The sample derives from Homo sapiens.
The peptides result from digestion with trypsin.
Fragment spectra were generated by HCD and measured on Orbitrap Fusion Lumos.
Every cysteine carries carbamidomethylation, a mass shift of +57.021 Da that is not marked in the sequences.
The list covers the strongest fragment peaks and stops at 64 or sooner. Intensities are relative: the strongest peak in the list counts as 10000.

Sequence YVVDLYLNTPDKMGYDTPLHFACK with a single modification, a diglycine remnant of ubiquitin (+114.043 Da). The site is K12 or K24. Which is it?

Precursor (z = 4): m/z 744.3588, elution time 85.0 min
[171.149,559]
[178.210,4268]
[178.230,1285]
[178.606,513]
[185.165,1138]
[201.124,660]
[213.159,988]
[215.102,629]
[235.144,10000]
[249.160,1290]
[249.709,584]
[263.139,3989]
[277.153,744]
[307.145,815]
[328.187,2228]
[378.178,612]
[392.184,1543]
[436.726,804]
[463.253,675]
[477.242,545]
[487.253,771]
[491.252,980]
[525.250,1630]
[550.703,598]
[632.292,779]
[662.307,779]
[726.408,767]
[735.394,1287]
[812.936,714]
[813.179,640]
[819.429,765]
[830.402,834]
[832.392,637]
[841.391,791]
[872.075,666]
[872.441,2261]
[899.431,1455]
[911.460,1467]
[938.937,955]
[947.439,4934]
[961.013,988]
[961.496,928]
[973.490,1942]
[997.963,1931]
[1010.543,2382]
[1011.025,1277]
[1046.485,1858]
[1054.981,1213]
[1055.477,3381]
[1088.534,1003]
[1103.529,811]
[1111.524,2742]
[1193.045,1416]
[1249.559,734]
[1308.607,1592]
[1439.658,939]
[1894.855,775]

The modification lies on K12, hence YVVDLYLNTPDK[GG]MGYDTPLHFACK. K12, not K24, is consistent with y4 at 525.250, y7 at 872.441 and y8 at 973.490.

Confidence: 99%
Assignments: internal VD (215.102), a2 (235.144), internal LY-CO (249.160), b2 (263.139), internal LY (277.153), y2 (307.145), internal VDL (328.187), y3 (378.178), internal DLY (392.184), y7²⁺ (436.726), b4 (477.242), y8²⁺ (487.253), internal VDLY (491.252), y4 (525.250), y5 (662.307), y13-H2O²⁺ (832.392), y13²⁺ (841.391), y7 (872.441), y15-NH3²⁺ (938.937), y15²⁺ (947.439), y8 (973.490), y16²⁺ (997.963), y17-NH3²⁺ (1046.485), y17²⁺ (1054.981), y9 (1088.534), y18²⁺ (1111.524), y19²⁺ (1193.045), y11 (1308.607), y12 (1439.658)